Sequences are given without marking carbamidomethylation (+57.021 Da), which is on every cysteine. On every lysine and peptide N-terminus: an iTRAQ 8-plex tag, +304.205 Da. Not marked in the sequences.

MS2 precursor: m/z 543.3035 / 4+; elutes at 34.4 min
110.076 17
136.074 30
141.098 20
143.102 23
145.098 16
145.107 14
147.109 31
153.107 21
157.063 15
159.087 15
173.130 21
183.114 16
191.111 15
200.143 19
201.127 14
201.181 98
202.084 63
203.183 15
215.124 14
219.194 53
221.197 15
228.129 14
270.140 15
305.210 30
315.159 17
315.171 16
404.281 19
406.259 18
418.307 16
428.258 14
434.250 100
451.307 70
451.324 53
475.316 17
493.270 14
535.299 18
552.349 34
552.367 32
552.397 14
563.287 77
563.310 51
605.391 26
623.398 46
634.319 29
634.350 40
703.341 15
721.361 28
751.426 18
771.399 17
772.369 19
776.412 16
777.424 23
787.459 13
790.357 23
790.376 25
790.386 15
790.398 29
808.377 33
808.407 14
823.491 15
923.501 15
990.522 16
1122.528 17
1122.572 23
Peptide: EEASSISNIIAQATK - 0.99
Modifications: only the fixed ones
Error: -11.7 ppm
Explained intensity: 29%
Backbone bonds with an ion: 8 of 14
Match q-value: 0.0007
Observed mass: 2169.185 Da
Fragment matches:
110.076 17 ?
136.074 30 ?
141.098 20 ?
143.102 23 ?
145.098 16 ?
145.107 14 ?
147.109 31 ?
153.107 21 ?
157.063 15 ?
159.087 15 ?
173.130 21 ?
183.114 16 ?
191.111 15 ?
200.143 19 ?
201.127 14 ?
201.181 98 ?
202.084 63 ?
203.183 15 ?
215.124 14 ?
219.194 53 ?
221.197 15 ?
228.129 14 ?
270.140 15 ?
305.210 30 cleaved tag
315.159 17 ?
315.171 16 ?
404.281 19 ?
406.259 18 a1
418.307 16 ?
428.258 14 ?
434.250 100 b1
451.307 70 ?
451.324 53 y1
475.316 17 ?
493.270 14 ?
535.299 18 a2
552.349 34 ?
552.367 32 y2
552.397 14 ?
563.287 77 b2
563.310 51 ?
605.391 26 y3-H2O
623.398 46 y3
634.319 29 ?
634.350 40 ?
703.341 15 ?
721.361 28 b4
751.426 18 ?
771.399 17 ?
772.369 19 ?
776.412 16 ?
777.424 23 ?
787.459 13 ?
790.357 23 ?
790.376 25 ?
790.386 15 b5-H2O
790.398 29 ?
808.377 33 ?
808.407 14 b5
823.491 15 ?
923.501 15 ?
990.522 16 b7-H2O
1122.528 17 ?
1122.572 23 b8

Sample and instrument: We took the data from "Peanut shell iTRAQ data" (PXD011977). The sample is from Arachis hypogaea. Conditions of this sample: run type: fraction series; material: shell; extract: high-pH reversed-phase peptide fraction; itraq channels: mixed treatment conditions. Protease used: trypsin. Analysis was carried out on TripleTOF 5600.